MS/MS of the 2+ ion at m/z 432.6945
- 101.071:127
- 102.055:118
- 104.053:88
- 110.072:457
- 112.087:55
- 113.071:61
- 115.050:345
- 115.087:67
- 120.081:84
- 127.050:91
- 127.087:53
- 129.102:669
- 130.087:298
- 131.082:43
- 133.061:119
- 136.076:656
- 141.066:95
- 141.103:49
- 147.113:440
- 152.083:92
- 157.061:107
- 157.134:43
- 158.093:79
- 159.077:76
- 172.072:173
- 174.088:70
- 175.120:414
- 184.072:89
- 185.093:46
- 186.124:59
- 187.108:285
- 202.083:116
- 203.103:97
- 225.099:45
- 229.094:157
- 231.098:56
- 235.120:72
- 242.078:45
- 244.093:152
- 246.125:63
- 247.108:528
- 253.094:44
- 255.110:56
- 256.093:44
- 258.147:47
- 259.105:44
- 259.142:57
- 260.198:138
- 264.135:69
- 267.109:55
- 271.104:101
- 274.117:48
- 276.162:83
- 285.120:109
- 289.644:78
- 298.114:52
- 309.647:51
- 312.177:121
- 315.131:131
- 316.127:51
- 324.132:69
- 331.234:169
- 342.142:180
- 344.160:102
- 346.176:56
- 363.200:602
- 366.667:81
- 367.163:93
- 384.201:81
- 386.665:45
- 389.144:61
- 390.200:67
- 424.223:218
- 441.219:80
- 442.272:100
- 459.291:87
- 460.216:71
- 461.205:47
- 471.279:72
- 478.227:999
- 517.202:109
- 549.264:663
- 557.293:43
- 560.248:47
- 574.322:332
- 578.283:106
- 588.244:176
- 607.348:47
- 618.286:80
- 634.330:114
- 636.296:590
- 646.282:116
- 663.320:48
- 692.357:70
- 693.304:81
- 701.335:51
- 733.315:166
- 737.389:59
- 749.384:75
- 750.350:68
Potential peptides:
1. GGNSADSTR | secure
Formula: C31H53N13O16
Calculated mass: 863.3733 Da
Mass error: +1.3 ppm
Measured neutral mass: 863.374 Da
Specificity: one end was not made by the enzyme
Annotation: y(1) +R 175.120 | y(3) +ST 363.200 | y(4) +D 478.227 | y(5) +A 549.264 | y(6) +S 636.296 | b(2) +GG 115.050 | b(3) +N 229.094 | b(4) +S 316.127 | y(1)-NH3 158.093 | y(2)-NH3 259.142 | y(3)-NH3 346.176 | y(4)-H2O 460.216 | y(4)-NH3 461.205 | y(6)-H2O 618.286 | y(6)-H2O++ 309.647 | y(7)-NH3 733.315 | y(7)-H2O++ 366.667 | y(7)-NH3++ 367.163 | b(4)-H2O 298.114 | int(GNS) 259.105 | R-NH3 immonium 112.087

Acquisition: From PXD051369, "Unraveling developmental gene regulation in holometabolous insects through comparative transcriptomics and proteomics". This sample is of Bombyx mori origin. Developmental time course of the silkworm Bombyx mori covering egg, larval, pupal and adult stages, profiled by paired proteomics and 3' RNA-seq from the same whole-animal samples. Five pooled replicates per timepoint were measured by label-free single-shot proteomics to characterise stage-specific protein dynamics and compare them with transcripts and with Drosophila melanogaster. Sample conditions: material: whole animal; time: pupa, day 3 post-pupation; stage: pupa. Proteolysis was carried out with trypsin. Instrument used: Orbitrap Exploris 480. Fragmentation used: HCD.